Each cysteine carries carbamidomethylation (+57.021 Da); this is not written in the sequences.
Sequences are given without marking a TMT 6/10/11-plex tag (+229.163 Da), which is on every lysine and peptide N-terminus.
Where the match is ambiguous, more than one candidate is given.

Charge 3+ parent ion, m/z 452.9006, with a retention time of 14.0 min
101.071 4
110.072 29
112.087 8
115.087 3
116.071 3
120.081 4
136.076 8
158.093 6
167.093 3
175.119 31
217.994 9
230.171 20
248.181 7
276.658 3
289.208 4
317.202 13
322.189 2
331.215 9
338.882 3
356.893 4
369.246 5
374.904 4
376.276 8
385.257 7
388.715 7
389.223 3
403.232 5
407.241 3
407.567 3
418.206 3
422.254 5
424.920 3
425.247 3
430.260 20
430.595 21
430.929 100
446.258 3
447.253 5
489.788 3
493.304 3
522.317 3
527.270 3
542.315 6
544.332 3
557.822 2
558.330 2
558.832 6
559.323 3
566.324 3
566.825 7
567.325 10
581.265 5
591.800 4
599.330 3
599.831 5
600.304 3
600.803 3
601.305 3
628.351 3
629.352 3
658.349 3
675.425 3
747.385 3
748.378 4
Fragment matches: {"175.119": "y_1+ +R", "418.206": "y_3+ +NE", "581.265": "y_4+ +Y", "388.715": "b_4++", "527.270": "b_6++ +YN", "591.800": "b_7++ +E", "158.093": "y_1-NH3+", "101.071": "immonium Q", "112.087": "immonium R-NH3", "120.081": "immonium F", "136.076": "immonium Y", "230.171": "cleaved tag"}
Proposed sequence: RFQDYNER, 90%
Modified residues: only the fixed ones
Theoretical neutral mass: 1355.6785 Da
Cleavages seen: 4 of 7
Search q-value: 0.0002
Residues the ladder does not order: R1-D4

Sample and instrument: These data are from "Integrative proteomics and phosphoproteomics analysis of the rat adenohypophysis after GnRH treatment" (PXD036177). Sample source (organism): Rattus norvegicus. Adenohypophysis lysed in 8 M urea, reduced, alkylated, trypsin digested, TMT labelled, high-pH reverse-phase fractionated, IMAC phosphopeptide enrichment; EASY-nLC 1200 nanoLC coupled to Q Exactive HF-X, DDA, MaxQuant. Sample conditions: material: adenohypophysis; multiplexed conditions: negative control and GnRH (gonadorelin) treated. Proteolysis was carried out with trypsin. Fragmentation was done with HCD.